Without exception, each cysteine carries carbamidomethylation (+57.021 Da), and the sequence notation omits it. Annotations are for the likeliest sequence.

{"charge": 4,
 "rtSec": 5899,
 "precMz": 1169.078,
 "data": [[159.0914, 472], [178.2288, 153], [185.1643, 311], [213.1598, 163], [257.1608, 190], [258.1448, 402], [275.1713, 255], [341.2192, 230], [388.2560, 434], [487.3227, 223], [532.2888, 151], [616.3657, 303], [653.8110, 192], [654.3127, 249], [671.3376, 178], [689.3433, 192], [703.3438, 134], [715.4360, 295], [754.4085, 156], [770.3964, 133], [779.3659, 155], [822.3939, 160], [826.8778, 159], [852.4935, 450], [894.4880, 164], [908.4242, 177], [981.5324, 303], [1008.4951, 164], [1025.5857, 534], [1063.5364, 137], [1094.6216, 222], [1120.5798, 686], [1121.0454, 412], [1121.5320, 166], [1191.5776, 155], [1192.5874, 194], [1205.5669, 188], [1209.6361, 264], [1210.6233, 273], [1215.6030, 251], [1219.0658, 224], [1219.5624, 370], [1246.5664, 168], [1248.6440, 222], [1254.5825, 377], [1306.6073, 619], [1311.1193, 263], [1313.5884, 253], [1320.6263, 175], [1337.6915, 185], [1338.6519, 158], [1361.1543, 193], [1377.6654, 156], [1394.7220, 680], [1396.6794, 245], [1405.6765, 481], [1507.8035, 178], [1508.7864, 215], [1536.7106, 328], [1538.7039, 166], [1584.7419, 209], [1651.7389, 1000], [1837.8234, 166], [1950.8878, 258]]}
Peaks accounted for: {"y2": 275.17, "y3": 388.26, "y4": 487.32, "y5": 616.37, "y6": 715.44, "y7": 852.49, "y8": 981.53, "y9": 1094.62, "y10": 1209.64, "y11": 1337.69, "y12": 1394.72, "y13": 1507.80, "y13(2+)": 754.41, "b2": 213.16, "b3": 341.22, "b9": 1191.58, "b10": 1306.61, "b10(2+)": 653.81, "b11": 1405.68, "b11(2+)": 703.34, "b12": 1536.71, "b13": 1651.74, "b14": 1837.82, "b15": 1950.89, "b19(2+)": 1219.07, "b20(2+)": 1254.58, "b21(2+)": 1311.12, "y2-H2O": 257.16, "y2-NH3": 258.14, "y12-NH3(2+)": 689.34, "a2": 185.16, "imm W": 159.09, "b10(2+) iso1": 654.31, "b9 iso1": 1192.59, "b19(2+) iso1": 1219.56}
Putative peptide: LVQYLRECEDVMDWINDKEAIVTSEELGQDLEHVEVLQK, probability 99%
Molecular formula: C203H322N52O70S2; Intensity explained: 63%; Cleavages seen: 24 of 38; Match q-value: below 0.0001; Protein match: Spectrin alpha chain, non-erythrocytic 1 (Sptan1, P16546); Location: 151-189; Protein's organism: Mus musculus; Residues whose order the peaks leave open: L1-V2, Y4-E9, N16-E19, V22-E26, Q38-K39

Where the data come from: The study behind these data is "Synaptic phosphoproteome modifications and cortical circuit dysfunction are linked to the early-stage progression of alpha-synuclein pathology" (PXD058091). Derived from Mus musculus. Mice were injected in the cortex or striatum with mouse alpha-synuclein preformed fibrils (PFFs) or monomeric alpha-synuclein as control to model early synucleinopathy. Phosphoproteomics of sensorimotor cortex homogenates 3 months post-injection compares PFF- versus monomer-injected animals for each injection site. Sample details: strain: C57; material: sensorimotor cortex homogenate; treatment: alpha-synuclein preformed fibrils; time: 3 months post-injection; extract: phosphopeptide enrichment (PolyMAC). Cleavage enzyme: trypsin. Run on Orbitrap Fusion Lumos, fragmented with HCD.